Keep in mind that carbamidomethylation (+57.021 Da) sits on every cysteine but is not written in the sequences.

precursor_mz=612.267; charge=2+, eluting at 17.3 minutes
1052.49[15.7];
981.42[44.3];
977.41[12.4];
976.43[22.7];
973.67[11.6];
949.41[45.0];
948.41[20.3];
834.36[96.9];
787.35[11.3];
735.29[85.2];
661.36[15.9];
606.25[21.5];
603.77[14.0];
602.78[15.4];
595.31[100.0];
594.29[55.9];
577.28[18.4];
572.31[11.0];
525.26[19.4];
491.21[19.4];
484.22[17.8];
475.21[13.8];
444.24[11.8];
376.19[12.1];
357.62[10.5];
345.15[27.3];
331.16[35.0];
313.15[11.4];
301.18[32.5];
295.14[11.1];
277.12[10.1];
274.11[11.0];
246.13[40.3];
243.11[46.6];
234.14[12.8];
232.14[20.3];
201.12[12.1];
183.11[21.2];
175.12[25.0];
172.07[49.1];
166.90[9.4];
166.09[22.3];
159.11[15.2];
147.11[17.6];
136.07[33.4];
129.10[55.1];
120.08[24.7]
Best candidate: GNAFVEDDNSR, very strong
PTMs: none; Elemental formula: C49H74N16O21; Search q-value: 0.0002; Protein's organism: Caenorhabditis elegans; Residues the ladder does not order: G1-N2, N9-S10
Assigned peaks: 120.08 Imm-F, 172.07 b2+, 175.12 y1+, 243.11 b3+, 376.19 y3+, 491.21 y4+, 603.77 precursor-NH3++, 606.25 y5+, 735.29 y6+, 834.36 y7+, 981.42 y8+

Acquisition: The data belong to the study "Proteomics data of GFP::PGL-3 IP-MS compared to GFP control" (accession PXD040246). The sample is from Caenorhabditis elegans. Sample conditions: material: embryos; treatment: heat stress (26 °C); extract: GFP-Trap immunoprecipitation. Proteolytic enzyme: trypsin. Precursors were fragmented using HCD; instrument: Orbitrap Exploris 480.